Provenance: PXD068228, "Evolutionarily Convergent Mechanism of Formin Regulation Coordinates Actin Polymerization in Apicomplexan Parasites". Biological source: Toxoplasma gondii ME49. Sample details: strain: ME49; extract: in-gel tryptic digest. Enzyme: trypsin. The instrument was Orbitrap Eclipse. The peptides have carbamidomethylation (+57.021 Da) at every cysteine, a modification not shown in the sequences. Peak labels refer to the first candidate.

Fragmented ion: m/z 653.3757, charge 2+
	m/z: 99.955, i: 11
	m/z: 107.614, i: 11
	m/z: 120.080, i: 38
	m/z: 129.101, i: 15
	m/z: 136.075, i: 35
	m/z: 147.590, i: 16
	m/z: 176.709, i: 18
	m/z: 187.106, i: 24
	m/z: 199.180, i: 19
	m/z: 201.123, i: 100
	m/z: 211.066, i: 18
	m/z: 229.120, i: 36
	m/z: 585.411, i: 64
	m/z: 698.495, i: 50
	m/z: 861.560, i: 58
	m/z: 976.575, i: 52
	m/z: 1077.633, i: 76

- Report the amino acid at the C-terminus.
  Arginine, written R.

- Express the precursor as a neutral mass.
  The m/z less the proton mass (1.00728), all multiplied by 2, is 1304.737 Da.

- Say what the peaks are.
  585.41 y5; 698.50 y6 +L; 861.56 y7 +Y; 1077.63 y9 +TD; 229.12 b2 +DI; 201.12 a2; 136.08 imm Y

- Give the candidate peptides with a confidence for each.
  - DITDYLALLLR 0.99

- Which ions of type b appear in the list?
  b2.

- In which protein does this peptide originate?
  Actin-related protein ARP1 (ARP1, A0A125YU22), residues 192 to 202.